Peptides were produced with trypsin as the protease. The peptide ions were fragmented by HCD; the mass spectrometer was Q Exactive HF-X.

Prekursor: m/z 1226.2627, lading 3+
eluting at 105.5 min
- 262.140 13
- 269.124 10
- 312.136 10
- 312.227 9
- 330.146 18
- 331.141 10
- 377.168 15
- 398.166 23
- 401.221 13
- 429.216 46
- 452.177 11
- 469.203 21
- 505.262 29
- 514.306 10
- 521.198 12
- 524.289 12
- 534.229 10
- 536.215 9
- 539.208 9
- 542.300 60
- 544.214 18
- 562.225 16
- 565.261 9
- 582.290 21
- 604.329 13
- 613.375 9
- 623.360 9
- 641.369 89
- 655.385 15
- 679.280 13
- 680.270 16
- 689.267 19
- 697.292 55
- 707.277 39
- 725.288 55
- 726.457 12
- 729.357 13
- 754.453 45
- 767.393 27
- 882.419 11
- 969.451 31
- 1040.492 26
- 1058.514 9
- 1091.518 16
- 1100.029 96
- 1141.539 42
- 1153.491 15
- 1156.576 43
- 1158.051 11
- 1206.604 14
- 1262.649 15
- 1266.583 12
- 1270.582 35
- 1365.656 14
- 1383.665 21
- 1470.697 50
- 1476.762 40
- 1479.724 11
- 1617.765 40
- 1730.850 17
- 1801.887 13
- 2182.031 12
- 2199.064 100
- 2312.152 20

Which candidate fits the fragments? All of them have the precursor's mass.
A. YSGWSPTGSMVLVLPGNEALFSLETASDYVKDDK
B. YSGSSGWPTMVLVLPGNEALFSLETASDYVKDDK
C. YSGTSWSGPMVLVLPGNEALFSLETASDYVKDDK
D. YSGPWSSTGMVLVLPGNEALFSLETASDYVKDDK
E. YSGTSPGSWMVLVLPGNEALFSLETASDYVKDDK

Answer: B
Looking at matched b and y ions, we get 23 for A, 26 for B, 23 for C, 23 for D and 23 for E.

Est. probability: 99%
Annotated peaks: 2199.06: y20, 1100.03: y20 2+, 641.37: internal PTMVLV, 542.30: internal PTMVL, 697.29: a7, 725.29: b7, 1470.70: y13, 429.22: internal PTMV, 1156.58: y21 2+, 1141.54: y10, 1476.76: y27 2+, 1617.77: y14, 707.28: b7-H2O, 1270.58: y11, 969.45: y8, 505.26: y4, 767.39: y6, 1040.49: y9, 398.17: internal PGNE, 469.20: internal PGNEA, 1383.67: y12, 582.29: internal PGNEAL, 2312.15: y21, 330.15: internal PTM, 1730.85: y15, 1091.52: y20-NH3 2+, 1262.65: y23 2+, 1153.49: b11, 377.17: y3, 1365.66: b13, 262.14: y2, 1801.89: y16, 604.33: y5, 1266.58: b12, 2182.03: y20-NH3, 521.20: b6-H2O, 882.42: y7, 312.14: internal PTM-H2O, 269.12: internal PGN, 331.14: internal SGW, 312.23: internal VLV, 539.21: b6